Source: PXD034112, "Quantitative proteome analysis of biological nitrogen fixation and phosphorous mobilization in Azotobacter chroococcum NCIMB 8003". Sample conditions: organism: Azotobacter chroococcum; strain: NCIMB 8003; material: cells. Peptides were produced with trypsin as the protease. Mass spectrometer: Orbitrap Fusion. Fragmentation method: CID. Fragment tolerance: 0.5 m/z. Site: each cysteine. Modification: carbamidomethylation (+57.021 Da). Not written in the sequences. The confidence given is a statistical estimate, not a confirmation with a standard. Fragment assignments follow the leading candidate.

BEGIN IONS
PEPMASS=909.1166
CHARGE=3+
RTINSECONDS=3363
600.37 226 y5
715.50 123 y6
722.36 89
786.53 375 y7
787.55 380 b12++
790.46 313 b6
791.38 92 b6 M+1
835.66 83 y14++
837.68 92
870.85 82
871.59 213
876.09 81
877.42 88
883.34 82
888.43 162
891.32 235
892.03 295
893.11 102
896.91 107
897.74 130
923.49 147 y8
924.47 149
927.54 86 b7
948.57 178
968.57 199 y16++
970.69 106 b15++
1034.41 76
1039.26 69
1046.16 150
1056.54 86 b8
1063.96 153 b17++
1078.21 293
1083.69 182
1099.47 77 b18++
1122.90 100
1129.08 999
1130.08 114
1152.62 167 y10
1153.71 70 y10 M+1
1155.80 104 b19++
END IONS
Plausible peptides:
- LYERLDHEMQEETQHADALLQR (firm, 99%)
Elemental formula: C115H181N35O40S
Theoretical neutral mass: 2724.2926 Da
Error: +13.0 ppm
Explained intensity: 41%
Bonds covered: 10 of 21
Observed mass: 2724.328 Da
Stretches of unproven order: L1-D6, M9-E12, T13-Q14, L20-R22